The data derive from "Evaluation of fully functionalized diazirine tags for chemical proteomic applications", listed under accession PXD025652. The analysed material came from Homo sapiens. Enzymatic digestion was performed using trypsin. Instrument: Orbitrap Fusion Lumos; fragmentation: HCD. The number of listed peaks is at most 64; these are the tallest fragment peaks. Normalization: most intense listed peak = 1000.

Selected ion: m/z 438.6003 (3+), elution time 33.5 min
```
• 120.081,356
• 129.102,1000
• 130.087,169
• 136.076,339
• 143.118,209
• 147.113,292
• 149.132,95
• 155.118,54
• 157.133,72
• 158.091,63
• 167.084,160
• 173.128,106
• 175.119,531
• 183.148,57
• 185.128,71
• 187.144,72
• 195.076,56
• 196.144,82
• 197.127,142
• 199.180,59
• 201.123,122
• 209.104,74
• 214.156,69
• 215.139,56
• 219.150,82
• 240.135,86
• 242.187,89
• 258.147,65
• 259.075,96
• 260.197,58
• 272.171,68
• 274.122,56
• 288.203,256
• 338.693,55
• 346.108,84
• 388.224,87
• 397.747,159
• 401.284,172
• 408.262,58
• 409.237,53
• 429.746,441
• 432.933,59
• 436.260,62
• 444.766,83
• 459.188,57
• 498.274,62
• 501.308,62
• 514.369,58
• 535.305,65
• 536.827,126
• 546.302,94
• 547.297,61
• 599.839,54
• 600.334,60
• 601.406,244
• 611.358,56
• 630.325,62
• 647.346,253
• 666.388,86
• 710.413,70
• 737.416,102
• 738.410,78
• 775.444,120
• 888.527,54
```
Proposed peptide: QLALLKTNSAVR
Chance of being right: 0.99
Not ruled out: none
Formula: C57H104N18O17
Precursor mass error: -2.7 ppm
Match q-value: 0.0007
Measured neutral mass: 1312.779 Da
Identified fragments: 175.12: y1, 546.30: y5, 647.35: y6, 775.44: y7, 388.22: y7^2+, 888.53: y8, 444.77: y8^2+, 501.31: y9^2+, 536.83: y10^2+, 158.09: y1-17, 630.33: y6-17, 408.26: b4-18, 214.16: a2, 240.14: internal SAV-18, 258.15: internal SAV